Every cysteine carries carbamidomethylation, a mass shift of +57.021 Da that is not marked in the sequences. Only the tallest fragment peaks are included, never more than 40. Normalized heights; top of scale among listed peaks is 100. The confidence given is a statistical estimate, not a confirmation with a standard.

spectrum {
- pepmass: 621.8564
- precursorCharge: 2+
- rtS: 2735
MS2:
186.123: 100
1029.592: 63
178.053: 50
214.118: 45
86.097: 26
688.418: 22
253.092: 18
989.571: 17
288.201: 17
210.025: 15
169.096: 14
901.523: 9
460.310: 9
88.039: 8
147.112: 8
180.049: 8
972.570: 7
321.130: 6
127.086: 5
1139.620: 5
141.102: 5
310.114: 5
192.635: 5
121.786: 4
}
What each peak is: 147.112 = y1+, 460.310 = y4+, 688.418 = y6+, 972.570 = y9+, 1029.592 = y10+, 214.118 = b2+, 186.123 = a2+, 86.097 = imm(L/I)
Peptide call: NVGANVVESIIK
Probability correct: 99%
Modified residues: none
Monoisotopic mass: 1241.6980 Da
Precursor error: +0.2 ppm
Bond coverage: 5 of 11
Protein match: DNA polymerase III subunit alpha (dnaE, A0A9R0NU40)
Residues: 873-884
Protein's organism: Amycolatopsis mediterranei
Residues whose order the peaks leave open: N1-V2, A4-V6, V7-E8, S9-I11

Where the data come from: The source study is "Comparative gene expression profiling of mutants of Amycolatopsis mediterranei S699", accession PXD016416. The biological material was derived from Amycolatopsis mediterranei S699. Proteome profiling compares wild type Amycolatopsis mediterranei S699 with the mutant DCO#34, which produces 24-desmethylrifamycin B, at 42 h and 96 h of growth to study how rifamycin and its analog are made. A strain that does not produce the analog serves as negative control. Experimental condition: material: cells. Digestion was done with trypsin. MS/MS acquired on Q Exactive.